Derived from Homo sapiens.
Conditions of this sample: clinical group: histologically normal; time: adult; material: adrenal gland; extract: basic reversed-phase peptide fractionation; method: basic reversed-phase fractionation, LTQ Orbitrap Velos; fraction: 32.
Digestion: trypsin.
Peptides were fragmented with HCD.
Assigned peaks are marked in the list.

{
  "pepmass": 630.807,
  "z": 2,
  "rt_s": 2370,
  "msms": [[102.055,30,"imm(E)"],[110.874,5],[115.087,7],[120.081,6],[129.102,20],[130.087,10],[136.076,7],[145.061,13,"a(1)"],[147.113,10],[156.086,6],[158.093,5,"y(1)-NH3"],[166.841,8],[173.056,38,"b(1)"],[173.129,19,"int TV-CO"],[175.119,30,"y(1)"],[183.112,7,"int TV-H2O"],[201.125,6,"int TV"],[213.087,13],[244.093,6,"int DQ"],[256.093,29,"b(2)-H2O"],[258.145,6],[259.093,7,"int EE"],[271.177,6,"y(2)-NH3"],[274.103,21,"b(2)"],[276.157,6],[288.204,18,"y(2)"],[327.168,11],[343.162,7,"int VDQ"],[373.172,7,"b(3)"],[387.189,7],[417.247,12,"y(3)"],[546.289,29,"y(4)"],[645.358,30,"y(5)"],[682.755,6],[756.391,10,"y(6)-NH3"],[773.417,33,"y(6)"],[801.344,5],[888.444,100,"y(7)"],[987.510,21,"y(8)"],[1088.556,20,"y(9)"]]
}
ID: [+43.0058]-ETVDQVEELR (99%)
PTMs: carbamylation on the N-terminus; Chemical formula: C51H85N15O22; Calculated monoisotopic mass: 1259.5994 Da; Intensity explained: 79%; Cleavages seen: 9 of 9; From protein: Cytoplasmic dynein 1 heavy chain 1 (DYNC1H1, Q14204); Residues: 3210-3219; Organism: Homo sapiens; Precursor neutral mass: 1259.599 Da; Order taken from the database: none